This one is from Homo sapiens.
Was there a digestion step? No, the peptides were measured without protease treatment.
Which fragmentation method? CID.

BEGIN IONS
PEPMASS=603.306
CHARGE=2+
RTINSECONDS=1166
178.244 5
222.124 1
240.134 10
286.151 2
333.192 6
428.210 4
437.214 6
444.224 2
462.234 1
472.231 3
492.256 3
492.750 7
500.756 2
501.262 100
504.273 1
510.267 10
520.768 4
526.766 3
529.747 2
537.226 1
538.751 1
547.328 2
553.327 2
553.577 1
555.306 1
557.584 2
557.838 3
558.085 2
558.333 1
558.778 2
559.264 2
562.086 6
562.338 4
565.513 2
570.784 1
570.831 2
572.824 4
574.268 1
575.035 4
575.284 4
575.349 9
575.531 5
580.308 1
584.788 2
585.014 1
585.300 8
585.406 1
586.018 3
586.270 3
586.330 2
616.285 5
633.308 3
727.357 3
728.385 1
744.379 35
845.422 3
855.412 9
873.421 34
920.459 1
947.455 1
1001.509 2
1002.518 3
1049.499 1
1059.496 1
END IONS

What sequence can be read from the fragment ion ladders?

The precursor at m/z 603.306, charge 2+, has a neutral mass of 1204.597 Da.

y series, read from the C-terminus, beginning at water plus a proton (19.018):
y2 333.192: +314.174 = a gap consistent with K + W
y3 462.234: +129.042 = E
y? 920.459: +458.225 = a gap that this step does not resolve
y? 1049.499: +129.040 = E
Step from the final y ion to the whole peptide (MH+): 156.11 = R

b ions read from the N-terminal end; the starting point is a proton (1.007):
b2 286.151: +285.144 = a gap consistent with E + R, or V + W
b3 472.231: +186.080 = W
b4 559.264: +87.033 = S
b5 616.285: +57.021 = G
b6 744.379: +128.094 = K
b7 873.421: +129.042 = E
b8 1001.509: +128.088 = K
Subtracting water and the last b ion from MH+: 186.09 = W

The match is the peptide REWSGKEKW. Its calculated mass is 1204.599 Da.

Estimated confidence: 99%
Peak assignments: 333.19 y2; 462.23 y3; 920.46 y7; 1049.50 y8; 286.15 b2; 472.23 b3; 559.26 b4; 616.29 b5; 744.38 b6; 873.42 b7; 437.21 b7(2+); 1001.51 b8; 501.26 b8(2+); 444.22 y3-H2O; 727.36 b6-NH3; 855.41 b7-H2O; 428.21 b7-H2O(2+); 492.26 b8-H2O(2+); 492.75 b8-NH3(2+); 845.42 a7; 1002.52 b8 isotope